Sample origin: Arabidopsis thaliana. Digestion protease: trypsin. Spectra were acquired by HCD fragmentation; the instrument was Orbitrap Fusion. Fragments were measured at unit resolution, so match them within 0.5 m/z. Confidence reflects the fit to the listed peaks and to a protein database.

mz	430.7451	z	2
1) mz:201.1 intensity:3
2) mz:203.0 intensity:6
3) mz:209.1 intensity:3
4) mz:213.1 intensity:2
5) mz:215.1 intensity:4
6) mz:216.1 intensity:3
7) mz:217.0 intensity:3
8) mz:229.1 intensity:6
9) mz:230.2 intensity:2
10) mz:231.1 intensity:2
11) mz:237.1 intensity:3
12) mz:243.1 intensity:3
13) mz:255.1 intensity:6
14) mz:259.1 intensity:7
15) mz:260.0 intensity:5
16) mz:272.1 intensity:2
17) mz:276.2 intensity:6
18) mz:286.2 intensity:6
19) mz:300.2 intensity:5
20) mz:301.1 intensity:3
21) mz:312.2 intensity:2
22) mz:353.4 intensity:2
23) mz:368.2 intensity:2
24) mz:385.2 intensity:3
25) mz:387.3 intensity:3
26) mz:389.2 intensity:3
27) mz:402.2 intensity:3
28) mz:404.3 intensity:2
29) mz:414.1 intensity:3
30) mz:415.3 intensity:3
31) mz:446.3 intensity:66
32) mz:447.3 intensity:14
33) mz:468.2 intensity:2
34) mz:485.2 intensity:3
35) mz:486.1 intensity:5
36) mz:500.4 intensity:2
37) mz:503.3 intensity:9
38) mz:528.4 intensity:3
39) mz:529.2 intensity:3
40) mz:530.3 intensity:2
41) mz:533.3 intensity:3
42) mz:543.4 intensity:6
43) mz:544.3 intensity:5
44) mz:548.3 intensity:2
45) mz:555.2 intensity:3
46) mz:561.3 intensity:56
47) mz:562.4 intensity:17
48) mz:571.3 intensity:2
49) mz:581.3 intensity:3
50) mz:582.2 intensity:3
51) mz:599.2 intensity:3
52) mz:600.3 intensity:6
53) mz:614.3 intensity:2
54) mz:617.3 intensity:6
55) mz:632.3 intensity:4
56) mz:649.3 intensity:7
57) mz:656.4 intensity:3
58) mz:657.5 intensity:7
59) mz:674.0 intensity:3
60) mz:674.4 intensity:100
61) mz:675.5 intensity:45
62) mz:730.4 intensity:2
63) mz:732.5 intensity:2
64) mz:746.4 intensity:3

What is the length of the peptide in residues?
Length: 8 residues.

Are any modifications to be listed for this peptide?
Nope.

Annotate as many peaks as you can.
y2 = 276.2; b3 = 300.2; y3 = 389.2; b4 = 415.3; y4 = 446.3; y4 13C = 447.3; y5 = 561.3; y5 13C = 562.4; y6-H2O = 656.4; y6 = 674.4; y6 13C = 675.5

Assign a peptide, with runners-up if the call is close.
SVLDGITR
ID confidence: 0.99

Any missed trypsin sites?
The peptide contains none.

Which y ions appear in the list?
y2, y3, y4, y5 and y6.

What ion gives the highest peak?
You are looking at y6 at m/z 674.4, which corresponds to the last 6 residues (LDGITR), charge 1+.

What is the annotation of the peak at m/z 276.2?
The peak at m/z 276.2 is y2: the last 2 residues (TR), charge 1+.